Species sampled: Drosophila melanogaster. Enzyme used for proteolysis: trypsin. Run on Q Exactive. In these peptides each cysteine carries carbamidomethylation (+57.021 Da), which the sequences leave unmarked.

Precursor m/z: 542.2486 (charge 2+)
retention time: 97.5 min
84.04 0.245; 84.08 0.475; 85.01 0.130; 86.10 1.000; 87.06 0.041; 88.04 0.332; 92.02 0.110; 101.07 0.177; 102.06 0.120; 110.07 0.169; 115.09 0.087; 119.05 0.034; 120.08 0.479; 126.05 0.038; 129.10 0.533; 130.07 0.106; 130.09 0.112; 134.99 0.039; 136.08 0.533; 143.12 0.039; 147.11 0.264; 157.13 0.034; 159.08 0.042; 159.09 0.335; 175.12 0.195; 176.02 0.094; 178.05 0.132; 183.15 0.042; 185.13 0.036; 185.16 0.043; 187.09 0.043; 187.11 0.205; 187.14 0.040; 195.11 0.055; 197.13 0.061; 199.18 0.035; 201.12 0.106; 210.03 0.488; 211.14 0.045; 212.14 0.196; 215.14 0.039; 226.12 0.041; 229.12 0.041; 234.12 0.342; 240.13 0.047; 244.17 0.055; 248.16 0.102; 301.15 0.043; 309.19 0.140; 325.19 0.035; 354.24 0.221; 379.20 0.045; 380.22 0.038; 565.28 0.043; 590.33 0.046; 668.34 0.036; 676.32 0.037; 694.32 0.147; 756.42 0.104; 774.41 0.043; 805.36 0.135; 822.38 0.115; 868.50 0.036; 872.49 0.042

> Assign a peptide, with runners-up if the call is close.
NFQEWMTK, near certain, 99%

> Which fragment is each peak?
84.04 Imm-E-H2O, 84.08 Imm-K-NH3, 87.06 a1, 101.07 Imm-Q, 102.06 Imm-E, 120.08 Imm-F, 129.10 y1-H2O, 130.09 y1-NH3, 147.11 y1, 159.09 Imm-W, 234.12 a2, 248.16 y2, 379.20 y3, 565.28 y4, 694.32 y5, 805.36 y6-NH3, 822.38 y6

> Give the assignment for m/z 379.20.
Assignment for m/z 379.20: y3, i.e. the last 3 residues (MTK), charge 1+.

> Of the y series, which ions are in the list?
y1, y2, y3, y4, y5 and y6.

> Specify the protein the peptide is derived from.
Exocyst complex component 3 (Sec6, Q9V8K2), residues 391 to 398.

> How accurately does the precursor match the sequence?
The theoretical value, m/z 542.2500, yields a relative error of -2.6 ppm.